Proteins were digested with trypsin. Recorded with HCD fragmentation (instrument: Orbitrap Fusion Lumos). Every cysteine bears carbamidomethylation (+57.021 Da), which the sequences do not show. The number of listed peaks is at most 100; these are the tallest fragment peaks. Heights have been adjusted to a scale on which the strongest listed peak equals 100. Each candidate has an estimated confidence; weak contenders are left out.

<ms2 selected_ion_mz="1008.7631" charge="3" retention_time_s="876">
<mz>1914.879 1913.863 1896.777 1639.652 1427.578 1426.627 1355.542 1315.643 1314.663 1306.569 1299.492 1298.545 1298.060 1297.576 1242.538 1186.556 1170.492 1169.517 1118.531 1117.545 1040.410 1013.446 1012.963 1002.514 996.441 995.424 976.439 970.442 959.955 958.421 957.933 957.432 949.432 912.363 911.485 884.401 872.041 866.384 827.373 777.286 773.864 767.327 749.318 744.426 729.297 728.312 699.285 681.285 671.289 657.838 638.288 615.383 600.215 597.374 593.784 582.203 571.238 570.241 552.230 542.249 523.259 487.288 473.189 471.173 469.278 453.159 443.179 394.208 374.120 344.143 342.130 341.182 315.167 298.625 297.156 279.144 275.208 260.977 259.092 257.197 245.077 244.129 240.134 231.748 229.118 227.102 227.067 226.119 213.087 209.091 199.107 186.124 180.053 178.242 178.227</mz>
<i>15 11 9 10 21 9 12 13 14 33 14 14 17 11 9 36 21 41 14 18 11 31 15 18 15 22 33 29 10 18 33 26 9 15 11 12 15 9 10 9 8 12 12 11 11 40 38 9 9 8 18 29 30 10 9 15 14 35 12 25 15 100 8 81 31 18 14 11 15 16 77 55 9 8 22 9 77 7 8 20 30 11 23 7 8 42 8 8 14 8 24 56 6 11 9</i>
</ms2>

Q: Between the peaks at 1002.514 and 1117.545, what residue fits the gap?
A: The observed gap, 115.031, agrees with the residue mass of aspartate (D), 115.027.

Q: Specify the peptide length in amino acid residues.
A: Peptide length = 25 residues.

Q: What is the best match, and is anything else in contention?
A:
  EGKPEDEVEPEDEEKS[Phospho]DEEEKPDKK (firm)

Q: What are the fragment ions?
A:
- 257.197: y2-H2O
- 275.208: y2
- 297.156: b3-H2O
- 315.167: b3
- 341.182: internal KPD
- 342.130: internal PED
- 344.143: internal DEV
- 374.120: internal EDE
- 394.208: b4-H2O
- 469.278: y4-H2O
- 471.173: internal PEDE
- 473.189: internal EDEV
- 487.288: y4
- 570.241: internal PEDEV
- 593.784: y10-H3PO4 2+
- 597.374: y5-H2O
- 600.215: internal PEDEE
- 615.383: y5
- 699.285: internal PEDEVE
- 728.312: internal PEDEEK
- 744.426: y6
- 767.327: b7-H2O
- 866.384: b8-H2O
- 884.401: b8
- 957.432: y16-H3PO4 2+
- 957.933: y16-H3PO4 2+ 13C
- 995.424: b9-H2O
- 1002.514: y8
- 1013.446: b9
- 1117.545: y9
- 1186.556: y10-H3PO4
- 1306.569: y22-H3PO4 2+
- 1314.663: y11-H3PO4
- 1896.777: y15-H2O
- 1913.863: y16-H3PO4
- 1914.879: y16-H3PO4 13C